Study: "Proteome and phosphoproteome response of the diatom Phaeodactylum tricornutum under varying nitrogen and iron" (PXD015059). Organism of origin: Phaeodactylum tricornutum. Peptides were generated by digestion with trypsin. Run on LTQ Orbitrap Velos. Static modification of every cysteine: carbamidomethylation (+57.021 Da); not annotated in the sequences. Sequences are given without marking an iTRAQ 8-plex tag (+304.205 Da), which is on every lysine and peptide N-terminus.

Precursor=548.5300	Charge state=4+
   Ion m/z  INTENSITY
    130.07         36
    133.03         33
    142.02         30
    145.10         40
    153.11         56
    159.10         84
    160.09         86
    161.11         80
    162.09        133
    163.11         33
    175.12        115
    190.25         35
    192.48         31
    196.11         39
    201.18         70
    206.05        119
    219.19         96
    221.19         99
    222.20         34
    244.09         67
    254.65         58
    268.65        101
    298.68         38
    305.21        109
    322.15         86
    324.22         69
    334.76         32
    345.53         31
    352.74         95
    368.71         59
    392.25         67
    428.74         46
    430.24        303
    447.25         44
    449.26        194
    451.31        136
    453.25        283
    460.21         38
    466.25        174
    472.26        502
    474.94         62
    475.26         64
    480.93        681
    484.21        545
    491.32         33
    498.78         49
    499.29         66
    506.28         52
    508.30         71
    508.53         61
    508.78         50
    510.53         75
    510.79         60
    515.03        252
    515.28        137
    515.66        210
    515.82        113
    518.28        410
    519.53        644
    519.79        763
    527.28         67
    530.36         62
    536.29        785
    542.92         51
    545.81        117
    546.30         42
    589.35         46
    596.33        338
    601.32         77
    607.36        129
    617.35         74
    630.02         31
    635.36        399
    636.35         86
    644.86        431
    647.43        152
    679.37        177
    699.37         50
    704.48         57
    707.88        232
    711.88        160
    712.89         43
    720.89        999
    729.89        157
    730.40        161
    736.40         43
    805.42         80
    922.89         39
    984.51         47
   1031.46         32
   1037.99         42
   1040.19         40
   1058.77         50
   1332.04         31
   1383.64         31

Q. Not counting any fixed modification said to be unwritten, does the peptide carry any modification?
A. Yes, the peptide bears phosphorylation on S6.

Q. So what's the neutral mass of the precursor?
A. First m/z − 1.00728, then × 4: 2190.091 Da.

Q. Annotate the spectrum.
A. y1 = 175.12; y3 = 704.48; y3++ = 352.74; y6++ = 545.81; y7++ = 596.33; y8++ = 644.86; y8+++ = 430.24; b1 = 392.25; b2 = 449.26; b3 = 536.29; b4 = 635.36; b5 = 736.40; y8-NH3++ = 636.35; y9-H3PO4++ = 679.37; y10-H3PO4++ = 729.89; b3-H2O = 518.28; b4-H2O = 617.35; b6-H3PO4 = 805.42; a3 = 508.30; y10-H3PO4++ iso1 = 730.40

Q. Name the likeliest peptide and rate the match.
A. SGSVTS(+79.97)PTEQEPKR [firm]

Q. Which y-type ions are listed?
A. y1, y3, y6, y7 and y8.

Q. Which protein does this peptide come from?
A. histone acetyltransferase (PTTT1_LOCUS10616, A0A8J9TGM4), residues 80 to 93.

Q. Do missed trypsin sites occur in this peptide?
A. No cut occurred after K13, so the count is 1.

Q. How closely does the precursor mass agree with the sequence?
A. Calculated m/z: 548.5359; error: -10.7 ppm.